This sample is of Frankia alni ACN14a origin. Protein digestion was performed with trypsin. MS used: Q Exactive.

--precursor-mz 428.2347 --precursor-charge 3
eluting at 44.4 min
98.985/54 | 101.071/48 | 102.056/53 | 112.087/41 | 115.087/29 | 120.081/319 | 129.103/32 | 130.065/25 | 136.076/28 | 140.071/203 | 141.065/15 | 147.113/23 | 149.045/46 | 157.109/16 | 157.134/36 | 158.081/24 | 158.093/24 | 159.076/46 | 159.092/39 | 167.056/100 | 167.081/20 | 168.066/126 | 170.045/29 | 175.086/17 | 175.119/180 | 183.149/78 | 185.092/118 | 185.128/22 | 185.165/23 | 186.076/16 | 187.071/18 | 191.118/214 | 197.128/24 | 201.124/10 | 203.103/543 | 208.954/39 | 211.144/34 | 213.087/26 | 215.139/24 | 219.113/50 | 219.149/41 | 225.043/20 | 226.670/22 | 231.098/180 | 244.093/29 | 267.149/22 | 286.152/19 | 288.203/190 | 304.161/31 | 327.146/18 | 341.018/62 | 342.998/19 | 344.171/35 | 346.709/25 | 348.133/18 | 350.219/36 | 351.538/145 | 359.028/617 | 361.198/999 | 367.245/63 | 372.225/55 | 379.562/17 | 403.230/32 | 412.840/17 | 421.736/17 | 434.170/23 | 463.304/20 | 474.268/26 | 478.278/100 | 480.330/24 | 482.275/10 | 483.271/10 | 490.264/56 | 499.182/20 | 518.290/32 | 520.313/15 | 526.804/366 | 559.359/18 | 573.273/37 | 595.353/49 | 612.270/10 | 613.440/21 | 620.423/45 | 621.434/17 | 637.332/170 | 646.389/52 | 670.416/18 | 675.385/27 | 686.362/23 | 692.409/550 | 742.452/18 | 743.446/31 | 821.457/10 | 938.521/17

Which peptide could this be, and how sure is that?
#1 TEPLRLPDWR (confident, 99%)

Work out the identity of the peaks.
imm. E at 102.056 | imm. R-17 at 112.087 | y1-18 at 157.109 | y1-17 at 158.093 | imm. W at 159.092 | y1 at 175.119 | internal PL-28 at 183.149 | a2 at 203.103 | internal PL at 211.144 | b2-18 at 213.087 | b2 at 231.098 | y2-17 at 344.171 | b6-18(2+) at 346.709 | y8(3+) at 351.538 | y2 at 361.198 | internal PLR at 367.245 | y6(2+) at 421.736 | y7(2+) at 478.278 | internal PLRL at 480.330 | internal RLPD at 482.275 | y8-17(2+) at 518.290 | y8(2+) at 526.804 | y4 at 573.273 | y5 at 686.362 | b6-18 at 692.409 | y7-17 at 938.521